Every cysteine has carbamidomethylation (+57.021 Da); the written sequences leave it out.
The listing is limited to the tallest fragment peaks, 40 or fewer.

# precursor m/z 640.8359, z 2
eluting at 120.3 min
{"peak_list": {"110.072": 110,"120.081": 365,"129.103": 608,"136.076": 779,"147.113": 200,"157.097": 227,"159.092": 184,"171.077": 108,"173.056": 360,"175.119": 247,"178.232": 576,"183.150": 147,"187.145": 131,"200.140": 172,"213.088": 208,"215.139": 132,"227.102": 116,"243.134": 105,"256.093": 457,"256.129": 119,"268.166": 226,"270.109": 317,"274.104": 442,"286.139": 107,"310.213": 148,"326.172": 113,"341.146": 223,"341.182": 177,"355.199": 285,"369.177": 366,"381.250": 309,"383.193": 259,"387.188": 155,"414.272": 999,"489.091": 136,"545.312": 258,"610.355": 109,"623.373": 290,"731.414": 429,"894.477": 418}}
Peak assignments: 147.113 y1 +K, 414.272 y4 +PGL, 545.312 y5 +M, 731.414 y7 +SV, 894.477 y8 +Y, 173.056 b1 +[Carbamyl]-E, 274.104 b2 +T, 387.188 b3 +L, 129.103 y1-H2O, 256.093 b2-H2O, 369.177 b3-H2O, 187.145 int TL-CO, 215.139 int TL, 268.166 int PGL, 136.076 Imm-Y
Best hit: [Carbamyl]-ETLYSVMPGLK - 90%
PTMs: carbamylation on the N-terminus
Theoretical neutral mass: 1279.6482 Da
Error: +7.0 ppm
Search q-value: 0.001
Taxon: Bos taurus
Precursor neutral mass: 1279.657 Da
Residues the ladder does not order: S5-V6, P8-L10

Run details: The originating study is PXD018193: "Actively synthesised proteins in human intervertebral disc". Organism: Homo sapiens. Experimental condition: material: annulus fibrosus; clinical group: adolescent idiopathic scoliosis (young, non-degenerated); treatment: ex vivo explant culture with heavy arginine and lysine in hypoxia (1% oxygen); time: 7 days; medium: arginine- and lysine-free alpha-MEM with 10% dialysed FBS, Arg6 and Lys4. Proteins were cut into peptides with trypsin. Spectra from Orbitrap Fusion Lumos, fragmentation method HCD.